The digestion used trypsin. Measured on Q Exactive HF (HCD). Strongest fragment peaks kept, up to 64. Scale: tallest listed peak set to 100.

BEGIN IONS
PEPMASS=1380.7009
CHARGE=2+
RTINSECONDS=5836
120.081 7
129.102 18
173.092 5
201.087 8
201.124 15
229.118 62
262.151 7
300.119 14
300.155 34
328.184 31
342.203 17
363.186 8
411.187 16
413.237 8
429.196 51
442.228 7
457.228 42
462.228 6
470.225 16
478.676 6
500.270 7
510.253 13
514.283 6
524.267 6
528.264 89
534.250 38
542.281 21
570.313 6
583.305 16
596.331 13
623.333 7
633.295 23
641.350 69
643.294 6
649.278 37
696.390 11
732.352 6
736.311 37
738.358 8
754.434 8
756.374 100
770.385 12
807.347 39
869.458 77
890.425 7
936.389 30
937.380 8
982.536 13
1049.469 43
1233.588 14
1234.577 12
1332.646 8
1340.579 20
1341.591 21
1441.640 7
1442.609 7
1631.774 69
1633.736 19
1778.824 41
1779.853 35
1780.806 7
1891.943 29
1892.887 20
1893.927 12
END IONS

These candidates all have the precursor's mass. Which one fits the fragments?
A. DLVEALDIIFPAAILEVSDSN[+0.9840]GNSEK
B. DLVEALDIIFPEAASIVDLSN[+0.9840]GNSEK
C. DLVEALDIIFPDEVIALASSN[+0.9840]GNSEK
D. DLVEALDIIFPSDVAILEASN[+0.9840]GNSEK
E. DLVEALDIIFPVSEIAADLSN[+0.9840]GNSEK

(D)

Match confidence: very strong
Fragment annotation: 120.081 -> immonium F, 129.102 -> y1-H2O+, 173.092 -> internal-EA-CO, 201.087 -> internal-EA, 201.124 -> a2+, 229.118 -> b2+, 300.119 -> internal-PSD, 300.155 -> internal-VEA, 328.184 -> b3+, 342.203 -> internal-LVE, 363.186 -> y3+, 413.237 -> internal-LVEA, 429.196 -> internal-EALD, 457.228 -> b4+, 470.225 -> internal-PSDVA, 500.270 -> a5+, 510.253 -> b5-H2O+, 528.264 -> b5+, 534.250 -> y5+, 583.305 -> internal-PSDVAI, 623.333 -> b6-H2O+, 641.350 -> b6+, 649.278 -> y6+, 736.311 -> y7+, 738.358 -> b7-H2O+, 756.374 -> b7+, 807.347 -> y8+, 869.458 -> b8+, 936.389 -> y9+, 982.536 -> b9+, 1049.469 -> y10+, 1233.588 -> y12+, 1332.646 -> y13+, 1631.774 -> y16+, 1778.824 -> y17+, 1891.943 -> y18+